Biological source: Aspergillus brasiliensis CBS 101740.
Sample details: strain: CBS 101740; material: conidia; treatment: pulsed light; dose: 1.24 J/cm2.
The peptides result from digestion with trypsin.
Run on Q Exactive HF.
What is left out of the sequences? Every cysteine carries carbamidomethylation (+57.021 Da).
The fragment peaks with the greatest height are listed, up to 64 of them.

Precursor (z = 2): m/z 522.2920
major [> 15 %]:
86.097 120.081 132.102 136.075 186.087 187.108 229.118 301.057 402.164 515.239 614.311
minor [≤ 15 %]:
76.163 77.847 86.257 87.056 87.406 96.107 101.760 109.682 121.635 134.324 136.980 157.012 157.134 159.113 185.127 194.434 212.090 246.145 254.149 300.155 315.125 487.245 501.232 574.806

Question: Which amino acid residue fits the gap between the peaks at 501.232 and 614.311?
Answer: Gap of 113.079 observed, consistent with residue mass 113.084 for leucine or isoleucine (L/I).

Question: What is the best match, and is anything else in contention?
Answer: VSGADAILANL (99%)

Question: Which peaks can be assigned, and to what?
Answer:
  86.097 Imm-L/I
  87.056 Imm-N
  132.102 y(1)
  157.134 internal AI-CO
  159.113 a(2)
  185.127 internal AI
  186.087 internal AN
  187.108 b(2)
  229.118 y(2)-NH3
  246.145 y(2)
  300.155 y(3)-NH3
  501.232 b(6)
  614.311 b(7)

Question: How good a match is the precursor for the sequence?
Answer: That is an error of +3.4 ppm, since the calculated m/z is 522.2902.